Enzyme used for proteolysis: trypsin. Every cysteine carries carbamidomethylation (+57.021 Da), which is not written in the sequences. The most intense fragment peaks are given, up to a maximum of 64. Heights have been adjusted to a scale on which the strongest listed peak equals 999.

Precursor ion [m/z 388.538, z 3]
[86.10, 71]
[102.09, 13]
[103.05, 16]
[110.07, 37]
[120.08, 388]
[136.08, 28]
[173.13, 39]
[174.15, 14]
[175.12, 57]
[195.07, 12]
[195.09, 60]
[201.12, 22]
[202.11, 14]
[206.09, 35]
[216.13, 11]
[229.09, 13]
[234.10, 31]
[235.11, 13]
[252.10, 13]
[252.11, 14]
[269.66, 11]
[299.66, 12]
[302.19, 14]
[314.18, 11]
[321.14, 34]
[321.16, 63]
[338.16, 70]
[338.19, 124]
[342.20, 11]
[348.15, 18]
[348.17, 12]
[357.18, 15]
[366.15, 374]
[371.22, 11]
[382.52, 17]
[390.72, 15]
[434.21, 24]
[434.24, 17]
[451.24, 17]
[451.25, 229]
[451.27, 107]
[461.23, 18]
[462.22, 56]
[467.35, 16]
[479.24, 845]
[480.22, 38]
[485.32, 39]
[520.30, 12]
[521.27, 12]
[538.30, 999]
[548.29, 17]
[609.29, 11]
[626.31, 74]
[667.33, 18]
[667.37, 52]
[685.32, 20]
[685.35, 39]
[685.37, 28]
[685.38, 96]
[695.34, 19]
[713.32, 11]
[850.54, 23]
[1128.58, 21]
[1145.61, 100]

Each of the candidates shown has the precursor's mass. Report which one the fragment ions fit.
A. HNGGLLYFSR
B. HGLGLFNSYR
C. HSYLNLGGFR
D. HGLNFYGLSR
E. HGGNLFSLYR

Candidate E: HGGNLFSLYR.

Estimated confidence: very strong
Labelled peaks:
ion	m/z
y4	538.30
b5	479.24
immonium F	120.08
b4	366.15
y2	338.19
y3	451.27
b6	626.31
immonium L/I	86.10
a4	338.16
y2-17	321.16
b2	195.09
y1	175.12
b5-17	462.22
y5-18	667.37
a7	685.35
internal SL-28	173.13
immonium H	110.07
b3-18	234.10
y5	685.37
immonium Y	136.08
internal SL	201.12
b7-18	695.34
b4-18	348.15
b5-18	461.23
y3-17	434.24
a5	451.24
y6-18^2	390.72
b7^2	357.18
b3	252.11
internal FS	235.11
internal GGN	229.09
y4-17	521.27
b7-18^2	348.17
y4-18	520.30
b6-17	609.29
y4^2	269.66
b7	713.32